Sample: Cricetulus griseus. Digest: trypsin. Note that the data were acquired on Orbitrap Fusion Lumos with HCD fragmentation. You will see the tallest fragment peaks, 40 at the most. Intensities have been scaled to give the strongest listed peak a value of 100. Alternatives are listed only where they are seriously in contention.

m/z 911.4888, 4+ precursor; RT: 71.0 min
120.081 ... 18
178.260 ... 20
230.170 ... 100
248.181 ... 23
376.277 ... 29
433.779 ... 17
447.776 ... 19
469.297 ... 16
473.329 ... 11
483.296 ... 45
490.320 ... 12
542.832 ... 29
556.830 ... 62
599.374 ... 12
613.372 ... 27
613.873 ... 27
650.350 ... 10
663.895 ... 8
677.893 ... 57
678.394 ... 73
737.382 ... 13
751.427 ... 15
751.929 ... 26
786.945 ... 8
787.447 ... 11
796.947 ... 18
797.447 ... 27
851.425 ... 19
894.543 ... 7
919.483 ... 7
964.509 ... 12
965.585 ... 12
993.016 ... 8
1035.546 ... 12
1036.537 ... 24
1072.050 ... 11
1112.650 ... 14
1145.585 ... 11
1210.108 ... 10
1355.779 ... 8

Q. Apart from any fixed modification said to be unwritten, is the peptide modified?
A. Yes: a TMT 6/10/11-plex tag on the N-terminus, a TMT 6/10/11-plex tag on K2, a TMT 6/10/11-plex tag on K16, carbamidomethylation on C22 and a TMT 6/10/11-plex tag on K24.

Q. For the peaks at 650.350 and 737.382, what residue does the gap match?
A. The difference is 87.032, which corresponds to serine (S), residue mass 87.032.

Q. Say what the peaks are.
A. y1 at 376.277 | y2 at 490.320 | y3 at 650.350 | y4 at 737.382 | y5 at 851.425 | y6 at 964.509 | y7 at 1035.546 | y10 2+ at 796.947 | b4 at 894.543 | b4 2+ at 447.776 | b5 at 965.585 | b5 2+ at 483.296 | b6 at 1112.650 | b6 2+ at 556.830 | b7 2+ at 613.372 | b8 2+ at 677.893 | b9 2+ at 751.427 | b10 2+ at 786.945 | imm(F) at 120.081 | whole tag at 230.170 | b7 2+ isotope at 613.873 | b8 2+ isotope at 678.394 | b9 2+ isotope at 751.929 | b10 2+ isotope at 787.447 | y10 2+ isotope at 797.447

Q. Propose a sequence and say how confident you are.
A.
1) (tmt)-SK(tmt)GYAFIEFASFEDAK(tmt)EALNSC(cam)NK(tmt), confident, 99%

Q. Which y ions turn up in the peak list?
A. y1, y2, y3, y4, y5, y6, y7 and y10.

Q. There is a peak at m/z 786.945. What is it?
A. The peak at m/z 786.945 is b10 2+: the first 10 residues (SKGYAFIEFA), charge 2+.

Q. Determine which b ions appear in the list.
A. b4, b5, b6, b7, b8, b9 and b10.